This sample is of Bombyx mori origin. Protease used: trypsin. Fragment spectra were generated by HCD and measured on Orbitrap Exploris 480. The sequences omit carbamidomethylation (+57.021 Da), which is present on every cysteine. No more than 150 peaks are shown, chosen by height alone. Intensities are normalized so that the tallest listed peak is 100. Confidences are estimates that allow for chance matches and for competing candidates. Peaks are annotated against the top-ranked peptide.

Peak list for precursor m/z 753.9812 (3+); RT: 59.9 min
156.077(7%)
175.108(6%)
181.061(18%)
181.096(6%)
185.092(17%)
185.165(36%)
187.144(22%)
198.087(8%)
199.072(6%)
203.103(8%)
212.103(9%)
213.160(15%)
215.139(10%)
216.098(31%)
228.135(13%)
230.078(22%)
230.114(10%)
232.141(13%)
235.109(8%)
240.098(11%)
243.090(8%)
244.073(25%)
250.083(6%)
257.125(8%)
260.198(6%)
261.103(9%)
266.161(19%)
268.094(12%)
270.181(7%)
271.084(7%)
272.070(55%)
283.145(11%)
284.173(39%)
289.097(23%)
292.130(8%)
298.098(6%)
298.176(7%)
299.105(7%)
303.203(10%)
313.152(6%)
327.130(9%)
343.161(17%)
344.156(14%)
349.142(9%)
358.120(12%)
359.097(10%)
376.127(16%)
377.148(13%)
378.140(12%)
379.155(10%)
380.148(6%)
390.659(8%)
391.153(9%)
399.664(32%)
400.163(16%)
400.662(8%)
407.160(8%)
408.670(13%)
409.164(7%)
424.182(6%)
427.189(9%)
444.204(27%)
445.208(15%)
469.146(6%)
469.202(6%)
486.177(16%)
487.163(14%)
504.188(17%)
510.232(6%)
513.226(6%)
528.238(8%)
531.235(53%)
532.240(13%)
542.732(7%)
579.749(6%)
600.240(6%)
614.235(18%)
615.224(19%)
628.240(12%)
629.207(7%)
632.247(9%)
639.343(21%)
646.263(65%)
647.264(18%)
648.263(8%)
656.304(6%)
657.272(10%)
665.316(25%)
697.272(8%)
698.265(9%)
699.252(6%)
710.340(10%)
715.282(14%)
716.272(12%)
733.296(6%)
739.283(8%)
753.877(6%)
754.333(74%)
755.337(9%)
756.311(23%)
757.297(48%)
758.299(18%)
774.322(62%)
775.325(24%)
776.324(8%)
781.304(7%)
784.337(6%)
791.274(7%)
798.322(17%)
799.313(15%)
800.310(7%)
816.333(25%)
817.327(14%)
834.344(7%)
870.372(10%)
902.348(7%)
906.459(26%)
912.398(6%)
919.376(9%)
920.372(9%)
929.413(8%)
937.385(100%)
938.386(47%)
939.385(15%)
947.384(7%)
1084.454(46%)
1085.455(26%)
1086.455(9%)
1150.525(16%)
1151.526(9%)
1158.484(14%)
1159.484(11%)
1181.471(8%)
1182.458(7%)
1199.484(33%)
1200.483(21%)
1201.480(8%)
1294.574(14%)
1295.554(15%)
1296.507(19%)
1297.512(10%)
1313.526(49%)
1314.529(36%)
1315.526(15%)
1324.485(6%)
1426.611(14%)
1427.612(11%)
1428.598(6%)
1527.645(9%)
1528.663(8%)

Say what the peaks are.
[(175.108, "int(TT-CO)"), (185.092, "int(TT-H2O)"), (187.144, "int(TL-CO)"), (198.087, "int(SQ-H2O)"), (203.103, "int(TT)"), (212.103, "int(QT-H2O)"), (215.139, "int(TL)"), (216.098, "int(SQ)"), (228.135, "int(LN)"), (230.078, "int(NN[+0.9840])"), (230.114, "int(QT)"), (257.125, "int(QQ)"), (261.103, "a2"), (266.161, "y2-H2O"), (271.084, "b2-H2O"), (272.070, "b2-NH3"), (284.173, "y2"), (289.097, "b2"), (292.130, "int(YQ)"), (298.098, "int(CH)"), (343.161, "int(LNN[+0.9840])"), (344.156, "int(SQQ)"), (358.120, "b3-H2O"), (376.127, "b3"), (377.148, "int(NN[+0.9840]F)"), (379.155, "y6-NH3(2+)"), (407.160, "int(YQD)"), (444.204, "y3"), (445.208, "int(SQQT)"), (469.202, "y7(2+)"), (486.177, "b4-H2O"), (487.163, "b4-NH3"), (504.188, "b4"), (513.226, "y4-H2O"), (531.235, "y4"), (532.240, "y4 M+1"), (542.732, "y8(2+)"), (600.240, "y9(2+)"), (614.235, "b5-H2O"), (615.224, "b5-NH3"), (632.247, "b5"), (646.263, "y5"), (647.264, "y5 M+1"), (648.263, "y5 M+2"), (657.272, "y10(2+)"), (715.282, "b6-H2O"), (716.272, "b6-NH3"), (733.296, "b6"), (756.311, "y6-H2O"), (757.297, "y6-NH3"), (758.299, "y6-NH3 M+1"), (774.322, "y6"), (775.325, "y6 M+1"), (776.324, "y6 M+2"), (816.333, "b7-H2O"), (834.344, "b7"), (870.372, "y14-NH3(2+)"), (919.376, "y7-H2O"), (920.372, "y7-H2O M+1"), (929.413, "b8-H2O"), (937.385, "y7"), (938.386, "y7 M+1"), (939.385, "y7 M+2"), (1084.454, "y8"), (1085.455, "y8 M+1"), (1086.455, "y8 M+2"), (1158.484, "b10-H2O"), (1159.484, "b10-H2O M+1"), (1181.471, "y9-H2O"), (1182.458, "y9-NH3"), (1199.484, "y9"), (1200.483, "y9 M+1"), (1201.480, "y9 M+2"), (1296.507, "y10-NH3"), (1297.512, "y10-NH3 M+1"), (1313.526, "y10"), (1314.529, "y10 M+1"), (1315.526, "y10 M+2"), (1426.611, "y11"), (1427.612, "y11 M+1"), (1527.645, "y12")]

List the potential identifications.
* QCSQQTTLNN[+0.9840]FYQDSCHK [high, 98%]

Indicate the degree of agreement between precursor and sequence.
The error is -4.6 ppm, given a calculated m/z of 753.9846.

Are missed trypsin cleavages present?
No site was missed.

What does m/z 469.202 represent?
The ion at m/z 469.202 is y7(2+), corresponding to the last 7 residues (YQDSCHK), charge 2+.